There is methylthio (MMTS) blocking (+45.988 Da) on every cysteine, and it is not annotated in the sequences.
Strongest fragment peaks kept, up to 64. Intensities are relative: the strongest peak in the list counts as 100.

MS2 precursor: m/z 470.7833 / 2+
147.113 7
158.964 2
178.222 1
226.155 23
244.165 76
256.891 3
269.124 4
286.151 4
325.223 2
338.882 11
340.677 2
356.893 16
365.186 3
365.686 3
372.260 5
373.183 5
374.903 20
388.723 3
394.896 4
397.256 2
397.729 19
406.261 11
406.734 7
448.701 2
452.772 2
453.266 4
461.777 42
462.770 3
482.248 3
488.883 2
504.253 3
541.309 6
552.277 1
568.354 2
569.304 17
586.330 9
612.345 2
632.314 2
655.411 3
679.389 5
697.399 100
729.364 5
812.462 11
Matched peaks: 147.11 y1 +K; 244.17 y2 +P; 372.26 y3 +K; 655.41 y6 +SPV; 406.26 y7(2+) +R; 286.15 b2 +ER; 373.18 b3 +S; 569.30 b5 +PV; 697.40 b6 +K; 397.73 b7(2+) +P; 226.16 y2-H2O; 397.26 y7-H2O(2+); 269.12 b2-NH3; 552.28 b5-NH3; 679.39 b6-H2O; 388.72 b7-H2O(2+); 541.31 a5; 461.78 precursor-H2O(2+); 325.22 internal-PVK
Best hit: ERSPVKPK
Certainty: 99%
Modified residues: none | Calculated mass: 939.5502 Da | Error: +2.0 ppm | Matched intensity: 74% | Bond coverage: 6 of 7 | Order not shown by the fragments: P4-V5
Likely interfering peptide: TRHSPTPQQSNR (3+, m/z 470.24): 482.25 b4; 504.25 y4; 632.31 y5; 729.36 y6

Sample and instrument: Organism of origin: Mus musculus. The study asks how Fgf/Erk signalling inhibition in mouse trophoblast stem cells turns the repressor Erf into a partner of the NCoR1/2 co-repressor complex to drive differentiation. Flag-tagged Erf or Tbl1x was pulled down from nuclear extracts of PD0325901-treated cells and interactors were identified by mass spectrometry. These two runs are Tbl1x-3xFlag pull-downs after PD treatment. Conditions of this sample: strain: TSGFP trophoblast stem cell line; material: trophoblast stem cells; genotype: Tbl1x-3xFlag overexpression; treatment: PD0325901; dose: 3 µM; extract: anti-FLAG co-immunoprecipitation of nuclear extract, on-bead digest; method: Orbitrap Fusion Lumos. Protein cleavage by trypsin. The method of fragmentation was HCD.